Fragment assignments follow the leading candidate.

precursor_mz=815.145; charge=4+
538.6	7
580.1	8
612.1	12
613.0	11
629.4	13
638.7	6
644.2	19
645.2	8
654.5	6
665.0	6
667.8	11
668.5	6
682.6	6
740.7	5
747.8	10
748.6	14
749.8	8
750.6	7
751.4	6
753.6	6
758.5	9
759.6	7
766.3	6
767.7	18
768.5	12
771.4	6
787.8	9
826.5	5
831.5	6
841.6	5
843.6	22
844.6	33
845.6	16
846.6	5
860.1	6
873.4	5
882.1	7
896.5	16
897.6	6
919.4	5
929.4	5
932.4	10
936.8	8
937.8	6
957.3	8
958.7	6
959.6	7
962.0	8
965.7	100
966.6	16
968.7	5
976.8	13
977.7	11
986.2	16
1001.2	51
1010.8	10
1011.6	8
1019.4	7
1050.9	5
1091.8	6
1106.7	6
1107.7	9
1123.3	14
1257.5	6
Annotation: y6 = 831.5; y16++ = 965.7; y16+++ = 644.2; y17++ +A = 1001.2; y19++ +NV = 1107.7; b11 = 1257.5; b7 or y14-NH3++ = 844.6
First choice: AMDDTFYLSNVAPQVPHLNQNAWNNLER
How sure: 90%
Modified residues: none; Molecular formula: C143H213N41O45S; Theoretical neutral mass: 3256.5360 Da; Explained intensity: 31%; Bond coverage: 4 of 27; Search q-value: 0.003; Organism: Mus musculus; Residues whose order the peaks leave open: A1-S9, N10-V11, P13-A22, W23-R28

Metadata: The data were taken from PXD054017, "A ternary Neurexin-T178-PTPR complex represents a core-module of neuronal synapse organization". The study's record names Mus musculus and Rattus norvegicus. Recorded for this sample: material: brain membrane fraction; treatment: affinity purification with anti-NRX1-3; method: Orbitrap Elite, CID top10. Digestion protease: trypsin. Fragmented using CID. The fragment scans are low resolution (about ±0.5 m/z).